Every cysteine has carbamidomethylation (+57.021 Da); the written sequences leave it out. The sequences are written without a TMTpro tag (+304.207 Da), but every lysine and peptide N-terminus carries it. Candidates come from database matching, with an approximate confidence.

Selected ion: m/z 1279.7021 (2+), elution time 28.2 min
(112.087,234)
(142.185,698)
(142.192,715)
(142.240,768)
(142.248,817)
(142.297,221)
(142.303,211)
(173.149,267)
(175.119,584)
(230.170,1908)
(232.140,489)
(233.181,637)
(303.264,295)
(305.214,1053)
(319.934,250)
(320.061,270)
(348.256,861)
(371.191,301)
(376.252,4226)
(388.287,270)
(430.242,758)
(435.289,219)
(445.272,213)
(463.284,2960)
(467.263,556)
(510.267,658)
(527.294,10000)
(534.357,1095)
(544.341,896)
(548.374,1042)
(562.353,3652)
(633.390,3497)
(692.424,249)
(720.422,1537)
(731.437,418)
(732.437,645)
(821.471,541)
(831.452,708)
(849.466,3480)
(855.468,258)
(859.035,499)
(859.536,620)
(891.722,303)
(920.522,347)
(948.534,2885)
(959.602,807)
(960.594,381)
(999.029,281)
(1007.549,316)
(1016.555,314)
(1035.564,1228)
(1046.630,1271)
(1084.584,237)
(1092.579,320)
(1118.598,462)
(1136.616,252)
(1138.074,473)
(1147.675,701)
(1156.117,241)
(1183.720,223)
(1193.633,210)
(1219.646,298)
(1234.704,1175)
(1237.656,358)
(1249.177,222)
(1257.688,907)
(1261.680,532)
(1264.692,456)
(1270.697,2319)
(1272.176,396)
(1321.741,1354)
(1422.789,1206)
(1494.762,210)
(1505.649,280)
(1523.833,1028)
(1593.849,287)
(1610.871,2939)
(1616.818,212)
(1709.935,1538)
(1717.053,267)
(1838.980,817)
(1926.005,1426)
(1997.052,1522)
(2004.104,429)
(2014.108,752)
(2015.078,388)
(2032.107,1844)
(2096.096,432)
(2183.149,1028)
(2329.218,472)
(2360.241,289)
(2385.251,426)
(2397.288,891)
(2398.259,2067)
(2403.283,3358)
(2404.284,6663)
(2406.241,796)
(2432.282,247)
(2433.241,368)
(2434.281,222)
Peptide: ASVASEVSTTSSTSKPPTGR
Probability: 0.99
Formula: C95[13C]14H186N26[15N]4O39
Matched intensity: 67%
Bond coverage: 18 of 19
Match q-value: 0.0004
Peak identities:
  112.087 imm. R-NH3
  175.119 y1
  232.140 y2
  305.214 intact tag
  348.256 a1
  376.252 b1
  430.242 y4
  435.289 a2
  445.272 b2-H2O
  463.284 b2
  510.267 y5-NH3
  527.294 y5
  534.357 a3
  544.341 b3-H2O
  562.353 b3
  633.390 b4
  692.424 a5
  720.422 b5
  821.471 a6
  831.452 b6-H2O
  849.466 b6
  855.468 y14++
  948.534 b7
  959.602 y6
  999.029 y17++
  1007.549 b15-H2O++
  1016.555 b15++
  1035.564 b8
  1046.630 y7
  1118.598 b9-H2O
  1136.616 b9
  1147.675 y8
  1219.646 b10-H2O
  1234.704 y9
  1237.656 b10
  1270.697 parent-H2O++
  1321.741 y10
  1422.789 y11
  1494.762 b13-H2O
  1523.833 y12
  1593.849 y13-NH3
  1610.871 y13
  1709.935 y14
  1838.980 y15
  1926.005 y16
  1997.052 y17
  2004.104 a15
  2014.108 b15-H2O
  2015.078 b15-NH3
  2032.107 b15
  2183.149 y19

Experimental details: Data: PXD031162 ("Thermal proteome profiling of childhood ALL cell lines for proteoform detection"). Taxonomy: Homo sapiens. The sample: material: cells; health: childhood B cell precursor acute lymphoblastic leukemia; extract: soluble protein after heat treatment; fraction: 56. Enzyme used for proteolysis: trypsin. Data were collected with HCD fragmentation on Q Exactive HF.